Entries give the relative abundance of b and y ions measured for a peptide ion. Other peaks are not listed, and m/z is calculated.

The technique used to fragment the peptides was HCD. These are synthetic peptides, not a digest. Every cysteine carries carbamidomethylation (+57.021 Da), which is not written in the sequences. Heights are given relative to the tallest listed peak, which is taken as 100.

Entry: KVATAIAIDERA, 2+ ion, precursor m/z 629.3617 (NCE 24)
(228.171, 26) b2
(299.208, 21) b3
(400.255, 11) b4
(471.293, 16) b5
(603.310, 26) y5
(655.414, 11) b7
(787.431, 42) y7
(858.468, 32) y8
(959.516, 37) y9
(1030.553, 100) y10
(1129.621, 42) y11

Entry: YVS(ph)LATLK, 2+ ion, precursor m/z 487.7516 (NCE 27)
(147.113, 16) y1
(260.197, 10) y2
(263.139, 38) b2
(361.245, 15) y3
(406.220, 8) y7^2
(430.137, 7) b3
(432.282, 18) y4
(545.366, 14) y5
(712.364, 100) y6
(811.432, 10) y7

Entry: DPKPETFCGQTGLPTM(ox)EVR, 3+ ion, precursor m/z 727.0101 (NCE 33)
(175.119, 8) y1
(213.087, 7) b2
(274.187, 9) y2
(341.182, 8) b3
(374.687, 40) y6^2
(403.230, 3) y3
(431.229, 2) y7^2
(488.216, 3) b8^2
(516.726, 2) b9^2
(550.265, 5) y4
(567.277, 3) b5
(580.756, 2) b10^2
(631.280, 3) b11^2
(651.313, 11) y5
(659.790, 3) b12^2
(668.325, 8) b6
(716.332, 2) b13^2
(748.366, 100) y6
(815.393, 17) b7
(861.450, 7) y7
(918.471, 25) y8
(975.424, 6) b8
(1019.519, 16) y9
(1032.446, 4) b9
(1147.578, 2) y10
(1160.504, 3) b10
(1204.599, 4) y11
(1318.573, 3) b12
(1431.657, 2) b13

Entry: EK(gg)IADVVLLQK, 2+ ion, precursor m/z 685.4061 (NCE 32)
(147.113, 14) y1
(275.171, 24) y2
(372.188, 25) b2
(388.255, 32) y3
(485.272, 18) b3
(501.340, 37) y4
(556.309, 3) b4
(600.408, 21) y5
(620.885, 4) y10^2
(699.476, 18) y6
(770.404, 3) b6
(814.503, 33) y7
(869.473, 8) b7
(885.540, 100) y8
(982.557, 6) b8
(998.624, 80) y9
(1095.641, 2) b9

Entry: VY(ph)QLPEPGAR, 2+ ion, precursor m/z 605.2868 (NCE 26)
(175.119, 3) y1
(343.105, 21) b2
(400.230, 21) y4
(471.164, 58) b3
(529.273, 3) y5
(584.248, 28) b4
(626.326, 100) y6
(681.301, 1) b5
(739.410, 18) y7
(810.343, 2) b6
(867.468, 16) y8
(1110.498, 4) y9

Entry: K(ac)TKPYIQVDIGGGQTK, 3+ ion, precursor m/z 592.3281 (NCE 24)
(147.113, 1) y1
(248.160, 2) y2
(330.687, 12) y7^2
(387.231, 21) b6^2
(400.255, 18) b3
(433.241, 2) y4
(437.735, 2) y9^2
(451.261, 34) b7^2
(490.262, 20) y5
(500.795, 12) b8^2
(501.764, 5) y10^2
(547.283, 100) y6
(558.306, 17) y11^2
(614.850, 5) b10^2
(643.361, 2) b11^2
(660.372, 71) b5
(688.364, 7) y13^2
(773.456, 39) b6
(775.394, 74) y8
(874.463, 39) y9
(901.514, 37) b7
(1000.583, 5) b8
(1002.521, 9) y10
(1115.609, 31) b9

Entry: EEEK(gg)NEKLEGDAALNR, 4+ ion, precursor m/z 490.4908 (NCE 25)
(175.119, 4) y1
(201.627, 10) y3^2
(237.145, 10) y4^2
(259.092, 4) b2
(272.664, 3) y5^2
(289.162, 41) y2
(372.184, 1) b8^3
(388.135, 1) b3
(402.246, 100) y3
(472.548, 2) b11^3
(473.283, 41) y4
(496.227, 1) b12^3
(544.320, 8) y5
(622.294, 4) b9^2
(630.273, 1) b4
(650.804, 2) b10^2
(708.318, 29) b11^2
(743.836, 21) b12^2
(779.355, 6) b13^2
(873.358, 2) b6
(1114.537, 1) b8

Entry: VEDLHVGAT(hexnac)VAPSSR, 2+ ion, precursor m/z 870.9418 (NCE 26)
(344.145, 17) b3
(446.236, 38) y4
(457.229, 3) b4
(517.273, 21) y5
(594.288, 62) b5
(616.341, 4) y6
(642.831, 23) y11^2
(693.357, 100) b6
(699.373, 22) y12^2
(750.378, 10) b7
(756.886, 10) y13^2
(821.415, 19) b8
(920.468, 5) y7
(1048.527, 90) y9
(1147.595, 36) y10
(1284.654, 6) y11
(1295.648, 4) b11

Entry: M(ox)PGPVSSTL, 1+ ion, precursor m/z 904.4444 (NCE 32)
(233.150, 24) y2
(245.095, 50) b2
(302.117, 29) b3
(399.170, 12) b4
(407.214, 20) y4
(498.238, 86) b5
(585.270, 19) b6
(603.335, 100) y6
(660.356, 82) y7
(757.409, 91) y8

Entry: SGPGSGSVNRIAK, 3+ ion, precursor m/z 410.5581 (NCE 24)
(145.061, 21) b2
(147.113, 6) y1
(218.150, 3) y2
(422.754, 12) y8^2
(466.270, 21) y9^2
(494.780, 88) y10^2
(543.307, 100) y11^2
(571.817, 21) y12^2
(601.378, 3) y5